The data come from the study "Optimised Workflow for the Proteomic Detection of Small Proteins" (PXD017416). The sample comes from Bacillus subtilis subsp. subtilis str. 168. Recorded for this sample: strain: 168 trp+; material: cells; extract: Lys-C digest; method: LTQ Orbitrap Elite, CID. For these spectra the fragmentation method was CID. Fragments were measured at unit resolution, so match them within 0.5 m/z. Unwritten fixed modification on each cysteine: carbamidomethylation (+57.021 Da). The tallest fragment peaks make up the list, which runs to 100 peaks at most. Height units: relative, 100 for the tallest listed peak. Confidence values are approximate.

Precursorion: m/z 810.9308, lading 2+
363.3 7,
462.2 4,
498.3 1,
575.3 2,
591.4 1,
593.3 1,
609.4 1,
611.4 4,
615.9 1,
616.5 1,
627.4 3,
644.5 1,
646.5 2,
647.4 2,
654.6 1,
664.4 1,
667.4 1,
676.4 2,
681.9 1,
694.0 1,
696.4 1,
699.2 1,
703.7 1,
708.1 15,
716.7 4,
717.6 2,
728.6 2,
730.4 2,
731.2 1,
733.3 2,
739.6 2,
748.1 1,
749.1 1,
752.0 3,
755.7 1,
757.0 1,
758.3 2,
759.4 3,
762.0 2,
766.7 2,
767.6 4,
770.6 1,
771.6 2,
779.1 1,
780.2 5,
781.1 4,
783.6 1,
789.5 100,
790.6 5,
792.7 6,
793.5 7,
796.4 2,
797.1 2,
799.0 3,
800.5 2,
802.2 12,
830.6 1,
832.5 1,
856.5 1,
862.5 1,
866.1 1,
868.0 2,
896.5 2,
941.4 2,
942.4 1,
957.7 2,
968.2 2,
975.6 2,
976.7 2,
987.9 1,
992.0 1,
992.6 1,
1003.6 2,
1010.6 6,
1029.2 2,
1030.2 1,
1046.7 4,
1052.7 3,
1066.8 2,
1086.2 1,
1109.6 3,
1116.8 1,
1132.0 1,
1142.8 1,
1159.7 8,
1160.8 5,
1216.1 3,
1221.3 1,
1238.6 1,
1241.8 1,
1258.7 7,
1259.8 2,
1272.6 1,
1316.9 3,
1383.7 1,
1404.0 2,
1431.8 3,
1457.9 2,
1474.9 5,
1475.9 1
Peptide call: [Carbamyl]-YPSVTRDIALVTDK (probable, 90%)
Precursor error: -3.0 ppm
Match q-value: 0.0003
Source protein: Phenylalanine--tRNA ligase beta subunit (pheT, P17922)
Protein's organism: Bacillus subtilis
Neutral mass: 1619.847 Da
Stretches of unproven order: P2-D7, T12-D13
Matched peaks:
759.4 y7
708.1 y13²⁺
975.6 b8
1046.7 b9
1159.7 b10
1258.7 b11
1474.9 b13
802.2 prec-H2O²⁺
976.7 b8+i
1160.8 b10+i
1259.8 b11+i
1475.9 b13+i